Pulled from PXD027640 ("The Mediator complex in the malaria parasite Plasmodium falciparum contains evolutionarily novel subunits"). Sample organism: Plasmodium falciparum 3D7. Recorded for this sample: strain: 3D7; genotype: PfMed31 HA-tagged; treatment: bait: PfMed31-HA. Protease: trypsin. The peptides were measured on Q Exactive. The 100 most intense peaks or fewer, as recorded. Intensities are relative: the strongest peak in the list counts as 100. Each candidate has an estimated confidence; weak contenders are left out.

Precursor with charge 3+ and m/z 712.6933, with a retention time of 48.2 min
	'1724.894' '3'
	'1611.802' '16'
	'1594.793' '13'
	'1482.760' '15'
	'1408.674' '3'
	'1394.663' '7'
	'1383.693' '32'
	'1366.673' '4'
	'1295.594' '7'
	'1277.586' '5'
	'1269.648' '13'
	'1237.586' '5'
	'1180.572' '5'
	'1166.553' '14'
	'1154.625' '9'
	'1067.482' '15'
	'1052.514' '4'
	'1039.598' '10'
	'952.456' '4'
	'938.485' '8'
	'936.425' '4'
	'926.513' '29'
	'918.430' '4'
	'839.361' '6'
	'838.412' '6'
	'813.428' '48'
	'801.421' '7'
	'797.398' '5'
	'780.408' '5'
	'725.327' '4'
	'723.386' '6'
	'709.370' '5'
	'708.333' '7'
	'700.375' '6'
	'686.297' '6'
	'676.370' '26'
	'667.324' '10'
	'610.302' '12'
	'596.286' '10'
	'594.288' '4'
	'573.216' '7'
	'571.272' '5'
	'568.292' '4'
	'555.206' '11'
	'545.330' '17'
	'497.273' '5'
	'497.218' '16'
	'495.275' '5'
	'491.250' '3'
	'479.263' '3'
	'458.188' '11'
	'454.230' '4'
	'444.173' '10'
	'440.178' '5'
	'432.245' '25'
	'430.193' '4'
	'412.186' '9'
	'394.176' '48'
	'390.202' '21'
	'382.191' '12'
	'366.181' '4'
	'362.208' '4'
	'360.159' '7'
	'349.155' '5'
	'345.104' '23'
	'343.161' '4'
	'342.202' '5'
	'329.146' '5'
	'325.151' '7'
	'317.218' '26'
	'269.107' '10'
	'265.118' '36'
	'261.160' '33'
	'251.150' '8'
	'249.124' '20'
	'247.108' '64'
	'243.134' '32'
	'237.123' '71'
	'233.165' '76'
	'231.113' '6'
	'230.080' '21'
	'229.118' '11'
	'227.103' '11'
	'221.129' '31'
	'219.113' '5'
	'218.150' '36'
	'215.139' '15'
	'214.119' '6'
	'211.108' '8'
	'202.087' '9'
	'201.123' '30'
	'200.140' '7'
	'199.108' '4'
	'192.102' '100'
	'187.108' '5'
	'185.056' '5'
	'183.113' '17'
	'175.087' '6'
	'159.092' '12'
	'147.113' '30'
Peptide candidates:
  YTFIEVNDDILHMIDVAK	firm, 99%
Mods: none
Formula: C97H150N22O30S
Monoisotopic mass: 2135.0609 Da
Matched intensity: 70%
Bond coverage: 16 of 17
Source protein: Small ribosomal subunit assembling AARP2 protein (PF3D7_0106700, Q8I275)
Residues: 119-136
Species: Plasmodium falciparum
Observed mass: 2135.058 Da
Stretches of unproven order: Y1-T2
Explained peaks: y1 at 147.11 | y2-18 at 200.14 | y2-17 at 201.12 | internal EV-18 at 211.11 | internal VN at 214.12 | internal IE-28 at 215.14 | y2 at 218.15 | internal TF-28 at 221.13 | internal EV at 229.12 | internal TF-18 at 231.11 | internal FI-28 at 233.17 | a2 at 237.12 | internal IE at 243.13 | b2-18 at 247.11 | internal TF at 249.12 | internal LH at 251.15 | internal FI at 261.16 | b2 at 265.12 | internal HM at 269.11 | y3 at 317.22 | internal EVN-18 at 325.15 | internal VND at 329.15 | internal IEV at 342.20 | internal EVN at 343.16 | internal NDD at 345.10 | internal MID at 360.16 | internal TFI at 362.21 | internal LHM at 382.19 | internal FIE at 390.20 | b3-18 at 394.18 | b3 at 412.19 | y4 at 432.25 | internal VNDD at 444.17 | internal EVND at 458.19 | internal DILH at 479.26 | internal TFIE at 491.25 | internal ILHM at 495.28 | internal HMID at 497.22 | y5 at 545.33 | y6 at 676.37 | y14-18^2 at 797.40 | y7 at 813.43 | y8 at 926.51 | y9 at 1039.60 | y10 at 1154.63 | y11 at 1269.65 | y12-17 at 1366.67 | y12 at 1383.69 | y13 at 1482.76 | y14 at 1611.80 | y15 at 1724.89